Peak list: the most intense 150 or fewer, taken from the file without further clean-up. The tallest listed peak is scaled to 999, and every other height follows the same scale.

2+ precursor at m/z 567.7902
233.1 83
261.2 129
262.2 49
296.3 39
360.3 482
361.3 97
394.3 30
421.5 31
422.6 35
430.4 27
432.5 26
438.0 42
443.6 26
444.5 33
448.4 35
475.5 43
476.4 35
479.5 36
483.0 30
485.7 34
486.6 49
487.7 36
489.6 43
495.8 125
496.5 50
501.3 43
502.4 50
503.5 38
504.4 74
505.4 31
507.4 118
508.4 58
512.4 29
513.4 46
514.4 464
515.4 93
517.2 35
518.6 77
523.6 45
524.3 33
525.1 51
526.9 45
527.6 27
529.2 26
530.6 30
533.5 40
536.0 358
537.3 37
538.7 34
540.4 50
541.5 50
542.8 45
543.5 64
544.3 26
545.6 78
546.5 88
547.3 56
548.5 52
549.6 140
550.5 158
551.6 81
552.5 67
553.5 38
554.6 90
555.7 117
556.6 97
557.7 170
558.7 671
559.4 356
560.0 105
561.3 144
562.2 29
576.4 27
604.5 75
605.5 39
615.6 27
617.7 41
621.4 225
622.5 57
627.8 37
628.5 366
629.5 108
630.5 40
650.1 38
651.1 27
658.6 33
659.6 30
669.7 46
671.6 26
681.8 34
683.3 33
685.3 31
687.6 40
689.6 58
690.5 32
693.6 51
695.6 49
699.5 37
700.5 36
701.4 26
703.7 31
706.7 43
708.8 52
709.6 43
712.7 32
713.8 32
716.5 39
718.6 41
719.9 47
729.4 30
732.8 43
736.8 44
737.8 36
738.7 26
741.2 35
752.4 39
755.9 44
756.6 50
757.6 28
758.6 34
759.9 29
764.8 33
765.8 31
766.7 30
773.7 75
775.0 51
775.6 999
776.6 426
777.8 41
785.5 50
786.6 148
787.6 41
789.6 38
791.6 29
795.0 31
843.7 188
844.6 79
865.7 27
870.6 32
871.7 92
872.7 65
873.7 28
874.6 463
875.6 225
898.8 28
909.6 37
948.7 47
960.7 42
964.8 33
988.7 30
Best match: M[Oxidation]LVFNPQNR [99%]
Modifications: oxidation on M1
Molecular formula: C49H79N15O14S
Precursor error: +0.6 ppm
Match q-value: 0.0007
Protein: Mitogen-activated protein kinase (MPK4-2, D8RZE3)
Location: 305-313
Species: Selaginella moellendorffii
Residues whose order the peaks leave open: M1-L2, P6-R9
Marked peaks: 233.1 a2, 261.2 b2, 360.3 b3, 361.3 b3 isotope, 507.4 b4, 514.4 y4, 515.4 y4 isotope, 558.7 precursor-H2O++, 621.4 b5, 622.5 b5 isotope, 628.5 y5, 629.5 y5 isotope, 775.6 y6, 776.6 y6 isotope, 874.6 y7, 875.6 y7 isotope

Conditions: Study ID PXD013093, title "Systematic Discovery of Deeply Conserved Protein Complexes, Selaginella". Sample species: Selaginella moellendorffii. Experimental condition: run type: fraction series; material: green tissue; extract: native protein extract, size exclusion chromatography; fraction: SEC fraction 20. Cleavage enzyme: trypsin. These spectra were measured on Orbitrap Fusion Lumos. The fragment scans are low resolution (about ±0.5 m/z).